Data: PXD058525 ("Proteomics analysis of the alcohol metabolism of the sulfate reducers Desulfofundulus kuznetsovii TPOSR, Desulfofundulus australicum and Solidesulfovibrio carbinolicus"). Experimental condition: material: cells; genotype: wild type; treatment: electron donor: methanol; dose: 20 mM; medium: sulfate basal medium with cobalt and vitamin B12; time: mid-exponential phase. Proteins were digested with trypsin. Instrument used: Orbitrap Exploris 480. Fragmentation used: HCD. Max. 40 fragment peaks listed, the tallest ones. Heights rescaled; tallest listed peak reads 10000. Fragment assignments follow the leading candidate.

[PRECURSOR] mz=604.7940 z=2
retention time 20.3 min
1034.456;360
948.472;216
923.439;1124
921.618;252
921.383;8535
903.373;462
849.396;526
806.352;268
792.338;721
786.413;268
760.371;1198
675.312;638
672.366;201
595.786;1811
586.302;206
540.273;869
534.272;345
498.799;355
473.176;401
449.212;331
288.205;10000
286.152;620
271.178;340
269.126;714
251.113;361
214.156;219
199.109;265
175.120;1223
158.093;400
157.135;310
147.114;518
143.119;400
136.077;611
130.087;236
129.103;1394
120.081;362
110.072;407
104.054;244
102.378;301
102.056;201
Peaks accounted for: y(1) +R 175.120; y(2) +L 288.205; y(4) +MD 534.272; y(6) +PE 760.371; y(7) +Y 923.439; y(8) 2+ +R 540.273; b(2) +ER 286.152; b(3) +Y 449.212; b(5) +PE 675.312; b(6) +M 806.352; b(7) +D 921.383; b(8) +L 1034.456; y(1)-NH3 158.093; y(2)-NH3 271.178; b(2)-NH3 269.126; b(7)-H2O 903.373; a(1) 102.056; precursor-H2O 2+ 595.786; internal PEMD 473.176; immonium M 104.054; immonium Y 136.077
Candidates, best first: {"ERYPEMDLR": "99%"}
PTMs: none
Precursor error: +6.5 ppm
Cleavages seen: 7 of 8
Neutral mass: 1207.573 Da
Order not fixed by the main ion series: P4-E5